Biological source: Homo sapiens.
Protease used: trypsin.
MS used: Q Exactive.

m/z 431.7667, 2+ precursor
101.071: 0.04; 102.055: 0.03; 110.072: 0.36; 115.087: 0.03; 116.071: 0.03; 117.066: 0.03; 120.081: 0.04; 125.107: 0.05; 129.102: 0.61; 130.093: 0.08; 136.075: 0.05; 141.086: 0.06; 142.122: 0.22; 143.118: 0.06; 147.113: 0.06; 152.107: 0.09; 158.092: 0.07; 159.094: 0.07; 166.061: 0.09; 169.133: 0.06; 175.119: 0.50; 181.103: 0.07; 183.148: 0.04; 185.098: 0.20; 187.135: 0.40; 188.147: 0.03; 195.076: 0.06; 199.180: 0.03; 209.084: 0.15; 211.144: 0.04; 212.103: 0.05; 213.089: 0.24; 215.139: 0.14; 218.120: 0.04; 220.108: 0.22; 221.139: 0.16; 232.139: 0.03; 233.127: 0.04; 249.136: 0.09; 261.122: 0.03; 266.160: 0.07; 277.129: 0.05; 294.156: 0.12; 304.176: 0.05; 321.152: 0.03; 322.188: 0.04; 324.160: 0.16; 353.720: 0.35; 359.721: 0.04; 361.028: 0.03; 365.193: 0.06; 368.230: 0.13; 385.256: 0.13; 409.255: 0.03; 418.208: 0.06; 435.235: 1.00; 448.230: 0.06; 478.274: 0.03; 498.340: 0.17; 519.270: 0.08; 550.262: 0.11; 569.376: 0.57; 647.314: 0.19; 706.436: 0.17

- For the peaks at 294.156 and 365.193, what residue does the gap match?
  Gap of 71.037 observed, consistent with residue mass 71.037 for alanine (A).

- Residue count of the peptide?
  Number of residues: 7.

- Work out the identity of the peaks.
    110.072 imm. H
  129.102 a1
  158.092 y1-NH3
  175.119 y1
  266.160 a2
  294.156 b2
  322.188 HAI internal
  353.720 y6^2
  365.193 b3
  368.230 y3-NH3
  385.256 y3
  478.274 b4
  498.340 y4
  569.376 y5
  706.436 y6

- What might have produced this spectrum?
  (cam)-VHAIPLR [85%] or other [15%]

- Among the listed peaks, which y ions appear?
  y1, y3, y4, y5 and y6.